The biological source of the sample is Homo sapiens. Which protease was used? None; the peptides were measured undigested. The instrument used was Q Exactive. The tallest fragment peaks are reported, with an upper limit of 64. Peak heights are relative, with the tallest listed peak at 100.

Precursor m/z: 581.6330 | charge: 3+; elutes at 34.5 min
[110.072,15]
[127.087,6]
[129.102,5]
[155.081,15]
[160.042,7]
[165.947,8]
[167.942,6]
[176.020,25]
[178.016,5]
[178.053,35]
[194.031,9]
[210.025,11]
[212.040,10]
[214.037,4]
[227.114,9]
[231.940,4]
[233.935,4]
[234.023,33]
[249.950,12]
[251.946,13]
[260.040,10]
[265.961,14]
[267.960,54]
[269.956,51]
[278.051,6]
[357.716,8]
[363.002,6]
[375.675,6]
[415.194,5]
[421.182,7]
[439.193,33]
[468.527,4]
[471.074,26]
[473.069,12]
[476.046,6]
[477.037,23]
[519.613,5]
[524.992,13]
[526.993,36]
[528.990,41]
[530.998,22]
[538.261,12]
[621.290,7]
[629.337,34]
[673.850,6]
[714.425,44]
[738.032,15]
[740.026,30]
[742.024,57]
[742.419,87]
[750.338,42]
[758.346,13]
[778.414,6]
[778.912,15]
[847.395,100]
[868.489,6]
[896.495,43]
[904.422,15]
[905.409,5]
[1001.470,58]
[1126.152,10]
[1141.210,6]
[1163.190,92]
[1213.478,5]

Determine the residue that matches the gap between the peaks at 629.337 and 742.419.
The residue mass of leucine or isoleucine (L/I) is 113.084, which matches the gap of 113.082.

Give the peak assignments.
| m/z | ion |
|---|---|
| 227.114 | y2 +HA |
| 439.193 | y4 +PD |
| 538.261 | y5 +V |
| 750.338 | y7 +PD |
| 375.675 | y7(2+) |
| 847.395 | y8 +P |
| 904.422 | y9 +G |
| 1001.470 | y10 +P |
| 629.337 | b6 |
| 742.419 | b7 +L |
| 896.495 | b9 +PG |
| 421.182 | y4-H2O |
| 415.194 | y8-H2O(2+) |
| 714.425 | a7 |
| 621.290 | int. PPDVPD |
| 110.072 | immonium H |

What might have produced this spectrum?
SSRQLGLPGPPDVPDHA
Confidence in the match: 0.99

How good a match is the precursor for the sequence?
theoretical_mz=581.6322; error=+1.4 ppm.